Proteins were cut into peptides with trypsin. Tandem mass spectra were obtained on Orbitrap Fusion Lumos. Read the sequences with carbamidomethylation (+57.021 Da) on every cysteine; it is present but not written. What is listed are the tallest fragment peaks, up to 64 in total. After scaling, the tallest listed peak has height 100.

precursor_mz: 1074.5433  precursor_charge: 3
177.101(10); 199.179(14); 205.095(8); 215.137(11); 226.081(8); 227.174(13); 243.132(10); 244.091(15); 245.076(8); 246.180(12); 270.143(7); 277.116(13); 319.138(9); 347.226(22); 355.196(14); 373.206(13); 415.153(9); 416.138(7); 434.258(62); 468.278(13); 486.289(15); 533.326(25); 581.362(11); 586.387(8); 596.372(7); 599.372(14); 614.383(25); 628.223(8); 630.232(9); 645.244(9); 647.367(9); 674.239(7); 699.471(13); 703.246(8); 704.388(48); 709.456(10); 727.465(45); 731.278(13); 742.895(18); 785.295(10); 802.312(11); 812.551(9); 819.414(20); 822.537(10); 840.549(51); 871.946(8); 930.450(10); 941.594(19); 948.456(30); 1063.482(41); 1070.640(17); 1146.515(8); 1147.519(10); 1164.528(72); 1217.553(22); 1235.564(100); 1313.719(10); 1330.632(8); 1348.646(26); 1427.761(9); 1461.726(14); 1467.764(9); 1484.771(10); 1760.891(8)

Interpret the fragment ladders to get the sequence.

Precursor m/z 1074.5433 at 3+ works out to 3220.608 Da neutral mass.

y series read C-terminus first; origin at water plus a proton (19.018):
y2 246.180: +227.162 = maybe K + V; order not shown
y3 347.226: +101.046 = T
y4 434.258: +87.032 = S
y5 533.326: +99.068 = V
y6 647.367: +114.041 = N
y7 704.388: +57.021 = G
y8 819.414: +115.026 = D
y9 948.456: +129.042 = E
y10 1063.482: +115.026 = D
y11 1164.528: +101.046 = T
y12 1235.564: +71.036 = A
y13 1348.646: +113.082 = L/I
y14 1461.726: +113.080 = L/I
Mass difference, last y ion to MH+: 1759.89 = a gap, not read here

Beginning at a proton (1.007), read the b ions from the N-terminus:
b(n) 614.383: +613.376 = a gap, not read here
b(n) 727.465: +113.082 = L/I
b(n) 840.549: +113.084 = L/I
b(n) 941.594: +101.045 = T
b(n) 1070.640: +129.046 = E
b(n) 1313.719: +243.079 = maybe D + Q, or E + N; order not shown
b(n) 1427.761: +114.042 = N
b(n) 1484.771: +57.010 = G
b(n) 1760.891: +276.120 = maybe E + F; order not shown

Sequence with mass gaps: [gap 613.376]LLTE[gap 243.079]NG[gap 276.120]LLATDEDGNVST[gap 227.162]. L is written for L/I.

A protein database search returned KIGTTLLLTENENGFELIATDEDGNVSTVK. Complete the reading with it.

KIGTTL accounts for the 613.376 gap (calc. 613.380).
NE accounts for the 243.079 gap (calc. 243.086).
FE accounts for the 276.120 gap (calc. 276.111).
VK accounts for the 227.162 gap (calc. 227.163).
The whole peptide comes to 3220.635 Da, against 3220.608 measured.

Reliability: 99%
Labelled peaks: y(12) at 1235.56, y(11) at 1164.53, y(4) at 434.26, b(8) at 840.55, y(7) at 704.39, b(7) at 727.47, y(10) at 1063.48, y(9) at 948.46, y(13) at 1348.65, b(6) at 614.38, y(5) at 533.33, y(3) at 347.23, y(12)-H2O at 1217.55, y(8) at 819.41, b(9) at 941.59, b(14)++ at 742.90, b(10) at 1070.64, int. EN at 244.09, int. LL-CO at 199.18, y(14) at 1461.73, int. IGTT at 373.21, a(7) at 699.47, int. LL at 227.17, int. FE at 277.12, y(2) at 246.18, int. TL at 215.14, y(9)-H2O at 930.45, b(14) at 1484.77, y(11)-H2O M+1 at 1147.52, b(8)-H2O at 822.54, int. EL at 243.13, b(7)-H2O at 709.46, b(12) at 1313.72, int. GF-CO at 177.10, b(13) at 1427.76, b(14)-NH3 at 1467.76, y(6) at 647.37, int. NGF at 319.14, int. NENG at 415.15, a(8) at 812.55, int. EN-H2O at 226.08, y(11)-H2O at 1146.52, a(6) at 586.39, int. GF at 205.10, b(16) at 1760.89, y(13)-H2O at 1330.63, int. DE at 245.08, b(16)-H2O++ at 871.95, b(6)-H2O at 596.37, int. EDGN at 416.14